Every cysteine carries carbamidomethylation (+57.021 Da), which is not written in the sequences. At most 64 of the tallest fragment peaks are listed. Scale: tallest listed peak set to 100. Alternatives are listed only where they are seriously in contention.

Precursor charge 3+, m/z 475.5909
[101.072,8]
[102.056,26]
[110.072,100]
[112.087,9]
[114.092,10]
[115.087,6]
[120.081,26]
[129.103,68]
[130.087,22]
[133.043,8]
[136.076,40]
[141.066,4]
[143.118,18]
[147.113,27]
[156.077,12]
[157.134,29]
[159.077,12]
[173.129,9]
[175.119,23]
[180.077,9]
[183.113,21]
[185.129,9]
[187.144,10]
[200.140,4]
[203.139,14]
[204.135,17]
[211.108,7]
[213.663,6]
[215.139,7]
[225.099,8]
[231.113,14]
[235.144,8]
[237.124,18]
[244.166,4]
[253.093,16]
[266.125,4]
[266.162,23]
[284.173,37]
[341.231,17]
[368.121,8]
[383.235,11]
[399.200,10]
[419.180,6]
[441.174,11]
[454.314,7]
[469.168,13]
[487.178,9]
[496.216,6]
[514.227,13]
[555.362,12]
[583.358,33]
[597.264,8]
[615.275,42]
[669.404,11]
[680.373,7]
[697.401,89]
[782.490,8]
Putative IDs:
#1 ALRLENITDDHK (confidence 99%)
Mods: none
Elemental formula: C60H101N19O21
Theoretical neutral mass: 1423.7419 Da
Precursor error: +6.3 ppm
Share of listed intensity explained: 66%
Bonds covered: 10 of 11
Residues the ladder does not order: A1-L2
Peak labels: 110.072 H immonium, 697.401 b6, 129.103 y1-H2O, 615.275 y5, 284.173 y2, 583.358 b5, 157.134 a2, 147.113 y1, 102.056 E immonium, 266.162 y2-H2O, 130.087 y1-NH3, 341.231 b3, 253.093 DH internal, 469.168 TDDH internal, 514.227 y4, 555.362 a5, 669.404 a6, 399.200 y3, 187.144 IT-CO internal, 112.087 R-NH3 immonium, 185.129 b2, 597.264 y5-H2O, 368.121 DDH internal, 225.099 DH-CO internal, 215.139 IT internal, 454.314 b4, 680.373 b6-NH3, 496.216 y4-H2O

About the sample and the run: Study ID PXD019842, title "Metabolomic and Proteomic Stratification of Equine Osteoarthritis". The sample was sourced from Equus caballus. For digestion, trypsin was used. Mass spectrometer: Q Exactive.